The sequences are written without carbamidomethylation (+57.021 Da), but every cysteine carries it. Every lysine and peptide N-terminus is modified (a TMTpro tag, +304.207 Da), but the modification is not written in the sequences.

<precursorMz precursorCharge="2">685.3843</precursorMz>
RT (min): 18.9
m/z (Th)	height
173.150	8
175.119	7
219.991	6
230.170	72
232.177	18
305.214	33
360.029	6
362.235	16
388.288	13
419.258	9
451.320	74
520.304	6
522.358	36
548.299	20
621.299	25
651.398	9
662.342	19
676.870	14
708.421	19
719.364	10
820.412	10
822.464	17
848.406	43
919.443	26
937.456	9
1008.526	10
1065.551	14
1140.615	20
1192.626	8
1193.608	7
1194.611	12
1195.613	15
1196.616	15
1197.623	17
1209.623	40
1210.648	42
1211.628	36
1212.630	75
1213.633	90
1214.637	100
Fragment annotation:
y1	451.320
y2	522.358
y3	651.398
y4	708.421
y5	822.464
y7	1008.526
b1	362.235
b2	419.258
b3	548.299
b4	662.342
b5	719.364
b6	848.406
b7	919.443
a3	520.304
a6	820.412
p-NH3 2+	676.870
intact tag	305.214
Best match: GGENGEAK
Chance of being right: 0.99
Could also be: none
PTMs: only the fixed ones; Chemical formula: C45[13C]14H98N12[15N]4O20; Monoisotopic mass: 1368.7494 Da; Precursor mass error: +3.4 ppm; Backbone bonds with an ion: 7 of 7; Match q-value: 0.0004; Measured neutral mass: 1368.754 Da; Stretches of unproven order: none

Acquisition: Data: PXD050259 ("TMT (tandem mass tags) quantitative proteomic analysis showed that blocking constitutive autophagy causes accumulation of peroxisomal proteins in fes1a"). The sample material stems from Arabidopsis thaliana. Conditions of this sample: material: seedlings; medium: MS solid medium. Proteins were subjected to digestion with trypsin. The instrument was Q Exactive HF, and the fragmentation method was HCD.